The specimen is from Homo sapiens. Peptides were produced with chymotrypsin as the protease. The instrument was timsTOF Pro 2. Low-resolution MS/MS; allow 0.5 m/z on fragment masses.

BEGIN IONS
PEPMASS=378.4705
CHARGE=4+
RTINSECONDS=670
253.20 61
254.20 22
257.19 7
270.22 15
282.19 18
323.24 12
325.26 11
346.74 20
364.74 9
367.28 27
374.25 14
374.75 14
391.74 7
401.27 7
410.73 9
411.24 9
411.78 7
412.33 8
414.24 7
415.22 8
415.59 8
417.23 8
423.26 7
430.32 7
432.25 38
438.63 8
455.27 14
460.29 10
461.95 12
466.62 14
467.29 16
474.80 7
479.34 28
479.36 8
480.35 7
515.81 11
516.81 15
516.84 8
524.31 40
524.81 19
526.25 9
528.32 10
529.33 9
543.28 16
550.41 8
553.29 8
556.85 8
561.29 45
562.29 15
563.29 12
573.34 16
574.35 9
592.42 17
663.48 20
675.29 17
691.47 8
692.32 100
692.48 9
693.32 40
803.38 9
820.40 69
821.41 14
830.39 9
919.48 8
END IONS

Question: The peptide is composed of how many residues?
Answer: Its length is 12 residues.

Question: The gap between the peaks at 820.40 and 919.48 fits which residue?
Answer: The peaks are 99.08 apart, matching valine (V) with residue mass 99.07.

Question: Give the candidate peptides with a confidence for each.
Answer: LRPPKVKMEQRE
Match confidence: good

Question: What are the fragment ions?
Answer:
692.32  y5
820.40  y6
253.20  b2-NH3
561.29  y4
524.31  y8^2
432.25  y3
367.28  b3
592.42  b5
675.29  y5-NH3
543.28  y4-H2O
270.22  b2
562.29  y4 13C
821.41  y6 13C
374.25  parent-H2O^4
460.29  y7^2
410.73  y6^2 or b7^2
803.38  y6-NH3
919.48  y7
691.47  b6
415.22  y3-NH3
401.27  b7-H2O^2
414.24  y3-H2O